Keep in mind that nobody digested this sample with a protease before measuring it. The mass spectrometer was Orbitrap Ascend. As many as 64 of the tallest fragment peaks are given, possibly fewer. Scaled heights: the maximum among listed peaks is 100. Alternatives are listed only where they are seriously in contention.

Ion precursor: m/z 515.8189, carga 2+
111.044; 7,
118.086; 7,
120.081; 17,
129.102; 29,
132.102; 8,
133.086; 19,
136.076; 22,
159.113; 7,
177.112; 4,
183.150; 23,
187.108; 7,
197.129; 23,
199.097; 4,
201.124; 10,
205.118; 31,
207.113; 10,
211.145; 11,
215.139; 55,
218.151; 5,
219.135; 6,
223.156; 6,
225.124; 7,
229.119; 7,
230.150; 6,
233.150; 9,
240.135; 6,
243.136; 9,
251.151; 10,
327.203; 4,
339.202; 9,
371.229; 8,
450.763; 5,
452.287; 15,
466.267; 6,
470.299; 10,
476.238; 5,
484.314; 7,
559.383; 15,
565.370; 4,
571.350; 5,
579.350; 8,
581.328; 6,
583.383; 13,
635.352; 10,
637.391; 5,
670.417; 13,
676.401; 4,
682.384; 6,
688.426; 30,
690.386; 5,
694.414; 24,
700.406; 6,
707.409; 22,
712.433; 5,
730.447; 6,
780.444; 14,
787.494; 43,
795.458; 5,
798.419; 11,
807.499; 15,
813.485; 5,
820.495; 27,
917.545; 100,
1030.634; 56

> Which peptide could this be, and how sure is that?
LPIQIFTKA (firm)

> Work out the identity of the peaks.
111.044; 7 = n/a,
118.086; 7 = n/a,
120.081; 17 = immonium F,
129.102; 29 = n/a,
132.102; 8 = n/a,
133.086; 19 = n/a,
136.076; 22 = n/a,
159.113; 7 = n/a,
177.112; 4 = n/a,
183.150; 23 = a2,
187.108; 7 = n/a,
197.129; 23 = n/a,
199.097; 4 = n/a,
201.124; 10 = y2-NH3,
205.118; 31 = n/a,
207.113; 10 = n/a,
211.145; 11 = b2,
215.139; 55 = n/a,
218.151; 5 = y2,
219.135; 6 = n/a,
223.156; 6 = n/a,
225.124; 7 = y4-NH3^2,
229.119; 7 = n/a,
230.150; 6 = n/a,
233.150; 9 = n/a,
240.135; 6 = n/a,
243.136; 9 = n/a,
251.151; 10 = n/a,
327.203; 4 = n/a,
339.202; 9 = PIQ internal,
371.229; 8 = n/a,
450.763; 5 = y8-NH3^2,
452.287; 15 = b4,
466.267; 6 = y4,
470.299; 10 = n/a,
476.238; 5 = n/a,
484.314; 7 = n/a,
559.383; 15 = n/a,
565.370; 4 = b5,
571.350; 5 = n/a,
579.350; 8 = y5,
581.328; 6 = n/a,
583.383; 13 = n/a,
635.352; 10 = n/a,
637.391; 5 = n/a,
670.417; 13 = n/a,
676.401; 4 = n/a,
682.384; 6 = n/a,
688.426; 30 = n/a,
690.386; 5 = y6-NH3,
694.414; 24 = n/a,
700.406; 6 = PIQIFT internal,
707.409; 22 = y6,
712.433; 5 = b6,
730.447; 6 = n/a,
780.444; 14 = n/a,
787.494; 43 = n/a,
795.458; 5 = n/a,
798.419; 11 = n/a,
807.499; 15 = n/a,
813.485; 5 = b7,
820.495; 27 = y7,
917.545; 100 = y8,
1030.634; 56 = precursor

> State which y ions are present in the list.
y2, y4, y5, y6, y7 and y8.

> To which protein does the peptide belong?
Sulfotransferase 2B1 (SULT2B1, O00204), residues 126 to 134.

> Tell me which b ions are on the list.
b2, b4, b5, b6 and b7.

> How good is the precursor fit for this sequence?
That is an error of +0.9 ppm, since the calculated m/z is 515.8184.